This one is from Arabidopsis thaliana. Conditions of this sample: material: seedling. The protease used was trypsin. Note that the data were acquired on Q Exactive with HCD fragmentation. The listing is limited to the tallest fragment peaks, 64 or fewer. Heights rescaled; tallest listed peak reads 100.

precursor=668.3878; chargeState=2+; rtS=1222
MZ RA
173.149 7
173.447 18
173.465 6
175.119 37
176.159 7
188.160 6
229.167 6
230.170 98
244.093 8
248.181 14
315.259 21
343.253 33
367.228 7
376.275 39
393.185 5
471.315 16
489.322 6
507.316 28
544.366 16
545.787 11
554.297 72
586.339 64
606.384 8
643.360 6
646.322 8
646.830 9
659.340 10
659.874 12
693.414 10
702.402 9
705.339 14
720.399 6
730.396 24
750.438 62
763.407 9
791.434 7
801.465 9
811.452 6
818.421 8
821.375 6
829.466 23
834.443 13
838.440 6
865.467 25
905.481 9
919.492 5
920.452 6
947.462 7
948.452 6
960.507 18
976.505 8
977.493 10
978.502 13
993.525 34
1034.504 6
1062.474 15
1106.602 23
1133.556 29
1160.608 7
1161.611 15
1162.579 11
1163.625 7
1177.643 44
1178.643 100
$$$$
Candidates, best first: {"[TMT6plex]-LQDGSVMK[TMT6plex]": "confident, 99%"}
Modified residues: a TMT 6/10/11-plex tag on the N-terminus and a TMT 6/10/11-plex tag on K8; Mass error: -1.7 ppm; Intensity explained: 47%; Bonds covered: 7 of 7; Stretches of unproven order: none
Ions assigned: [(230.170, "intact tag"), (315.259, "a_1"), (343.253, "b_1"), (376.275, "y_1"), (471.315, "b_2"), (507.316, "y_2"), (586.339, "b_3"), (606.384, "y_3"), (643.360, "b_4"), (659.874, "precursor-17(2+)"), (693.414, "y_4"), (702.402, "a_5"), (730.396, "b_5"), (750.438, "y_5"), (801.465, "a_6"), (811.452, "b_6-18"), (829.466, "b_6"), (865.467, "y_6"), (960.507, "b_7"), (976.505, "y_7-17"), (993.525, "y_7")]